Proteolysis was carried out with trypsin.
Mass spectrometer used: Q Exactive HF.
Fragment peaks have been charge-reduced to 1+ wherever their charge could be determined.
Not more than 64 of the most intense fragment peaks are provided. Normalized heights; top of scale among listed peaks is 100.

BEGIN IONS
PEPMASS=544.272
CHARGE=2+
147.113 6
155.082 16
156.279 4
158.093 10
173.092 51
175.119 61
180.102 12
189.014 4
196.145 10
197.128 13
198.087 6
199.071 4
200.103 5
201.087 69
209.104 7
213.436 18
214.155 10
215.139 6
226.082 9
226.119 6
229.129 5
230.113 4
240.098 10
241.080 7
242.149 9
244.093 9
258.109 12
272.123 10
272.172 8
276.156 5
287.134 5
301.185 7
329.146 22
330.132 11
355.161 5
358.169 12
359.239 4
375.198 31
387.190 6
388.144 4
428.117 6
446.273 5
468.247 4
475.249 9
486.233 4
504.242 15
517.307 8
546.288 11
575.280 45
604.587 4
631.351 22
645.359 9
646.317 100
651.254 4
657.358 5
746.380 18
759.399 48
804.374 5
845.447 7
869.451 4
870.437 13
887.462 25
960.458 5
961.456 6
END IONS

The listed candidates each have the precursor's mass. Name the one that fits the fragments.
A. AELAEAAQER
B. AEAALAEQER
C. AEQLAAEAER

Which one? C, AEQLAAEAER. Matching the b and y ions to the spectrum gives 3 for A, 4 for B and 9 for C.

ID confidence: confident
What each peak is: y1 = 175.119 | y3 = 375.198 | y4 = 504.242 | y5 = 575.280 | y6 = 646.317 | y7 = 759.399 | y8 = 887.462 | b2 = 201.087 | b3 = 329.146 | y1-NH3 = 158.093 | y2-NH3 = 287.134 | y3-NH3 = 358.169 | y4-H2O = 486.233 | y8-H2O = 869.451 | y8-NH3 = 870.437 | a2 = 173.092 | int QL-CO = 214.155 | int EQ-CO = 230.113 | int EQ-H2O = 240.098 | int QL = 242.149 | int EQ = 258.109 | int AAE = 272.123 | int EAE = 330.132